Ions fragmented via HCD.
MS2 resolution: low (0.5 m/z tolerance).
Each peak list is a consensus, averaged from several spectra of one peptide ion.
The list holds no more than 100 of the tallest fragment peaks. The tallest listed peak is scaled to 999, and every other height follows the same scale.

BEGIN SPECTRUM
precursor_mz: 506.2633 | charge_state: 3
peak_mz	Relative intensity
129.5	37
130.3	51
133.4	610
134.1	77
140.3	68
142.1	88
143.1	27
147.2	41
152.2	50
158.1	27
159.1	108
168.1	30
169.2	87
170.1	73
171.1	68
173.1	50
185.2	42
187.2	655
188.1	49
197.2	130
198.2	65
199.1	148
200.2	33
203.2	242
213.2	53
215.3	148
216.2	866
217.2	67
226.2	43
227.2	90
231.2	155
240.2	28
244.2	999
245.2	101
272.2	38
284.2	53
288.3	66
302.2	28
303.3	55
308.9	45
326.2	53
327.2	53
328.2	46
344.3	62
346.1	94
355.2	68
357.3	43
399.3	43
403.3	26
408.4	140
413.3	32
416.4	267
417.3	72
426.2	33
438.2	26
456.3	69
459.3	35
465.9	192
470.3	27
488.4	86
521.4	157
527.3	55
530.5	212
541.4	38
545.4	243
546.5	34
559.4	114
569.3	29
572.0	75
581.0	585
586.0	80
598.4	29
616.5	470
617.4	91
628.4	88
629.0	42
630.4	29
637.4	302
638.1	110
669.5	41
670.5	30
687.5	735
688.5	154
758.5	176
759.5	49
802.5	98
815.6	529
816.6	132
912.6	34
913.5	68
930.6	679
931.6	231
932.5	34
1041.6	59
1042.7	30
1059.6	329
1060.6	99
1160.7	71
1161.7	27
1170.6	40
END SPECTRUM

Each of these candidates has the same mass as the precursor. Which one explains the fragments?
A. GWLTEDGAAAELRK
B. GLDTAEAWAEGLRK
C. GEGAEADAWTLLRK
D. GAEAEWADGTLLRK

Option: A; peptide: GWLTEDGAAAELRK.

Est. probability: 0.99
Assigned peaks: y1+ (147.2); y2+ (303.3); y3+ (416.4); y4+ (545.4); y5+ (616.5); y6+ (687.5); y7+ (758.5); y8+ (815.6); y8++ (408.4); y9+ (930.6); y9++ (465.9); y10+ (1059.6); y10++ (530.5); y11+ (1160.7); y11++ (581.0); y12++ (637.4); b2+ (244.2); b3+ (357.3); y5-H2O+ (598.4); y6-H2O+ (669.5); y9-H2O+ (912.6); y10-H2O+ (1041.6); y10-H2O++ (521.4); y12-H2O++ (628.4); b2-H2O+ (226.2); b2-NH3+ (227.2); b5-H2O+ (569.3); a2+ (216.2); immonium W (159.1); y3+ M+1 (417.3); y4+ M+1 (546.5); y5+ M+1 (617.4); y6+ M+1 (688.5); y8+ M+1 (816.6); y9+ M+1 (931.6); y10-H2O+ M+1 (1042.7); y10+ M+1 (1060.6); y11+ M+1 (1161.7)